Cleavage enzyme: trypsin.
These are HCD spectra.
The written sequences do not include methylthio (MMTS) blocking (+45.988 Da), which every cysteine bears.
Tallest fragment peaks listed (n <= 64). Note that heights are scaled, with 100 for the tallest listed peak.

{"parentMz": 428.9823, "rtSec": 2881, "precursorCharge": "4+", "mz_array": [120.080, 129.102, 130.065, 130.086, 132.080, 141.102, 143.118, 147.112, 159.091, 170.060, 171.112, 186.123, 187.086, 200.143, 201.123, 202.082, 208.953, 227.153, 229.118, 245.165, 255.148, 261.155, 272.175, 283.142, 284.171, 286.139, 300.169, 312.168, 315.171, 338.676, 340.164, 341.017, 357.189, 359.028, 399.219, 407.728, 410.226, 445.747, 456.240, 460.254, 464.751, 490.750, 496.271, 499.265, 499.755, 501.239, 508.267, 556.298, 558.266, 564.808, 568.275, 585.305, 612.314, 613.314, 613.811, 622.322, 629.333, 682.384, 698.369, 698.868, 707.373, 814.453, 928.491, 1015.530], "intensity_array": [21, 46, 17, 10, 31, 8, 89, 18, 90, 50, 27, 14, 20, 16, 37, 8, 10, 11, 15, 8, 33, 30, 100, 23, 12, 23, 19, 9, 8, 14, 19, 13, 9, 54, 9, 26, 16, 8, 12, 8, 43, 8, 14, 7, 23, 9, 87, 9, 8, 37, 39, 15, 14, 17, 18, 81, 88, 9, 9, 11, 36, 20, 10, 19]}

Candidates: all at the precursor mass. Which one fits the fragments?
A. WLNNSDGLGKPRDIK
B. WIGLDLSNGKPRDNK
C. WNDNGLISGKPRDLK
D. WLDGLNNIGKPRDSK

B (WIGLDLSNGKPRDNK).

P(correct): 99%
Fragment matches: 129.102 (y1-H2O) | 130.086 (y1-NH3) | 143.118 (int(IG-CO)) | 147.112 (y1) | 159.091 (imm W) | 171.112 (int(IG)) | 186.123 (int(GK)) | 201.123 (int(LS)) | 202.082 (int(SN)) | 229.118 (int(LD)) | 261.155 (y2) | 272.175 (a2) | 286.139 (int(GLD)) | 300.169 (b2) | 315.171 (y5++) | 357.189 (b3) | 399.219 (y7-NH3++) | 407.728 (y7++) | 456.240 (y8-NH3++) | 464.751 (y8++) | 499.265 (y9-H2O++) | 499.755 (y9-NH3++) | 508.267 (y9++) | 556.298 (y10-NH3++) | 564.808 (y10++) | 585.305 (b5) | 612.314 (y5-NH3) | 613.314 (y11-H2O++) | 613.811 (y11-NH3++) | 622.322 (y11++) | 629.333 (y5) | 698.369 (y13-H2O++) | 698.868 (y13-NH3++) | 707.373 (y13++) | 814.453 (y7) | 928.491 (y8) | 1015.530 (y9)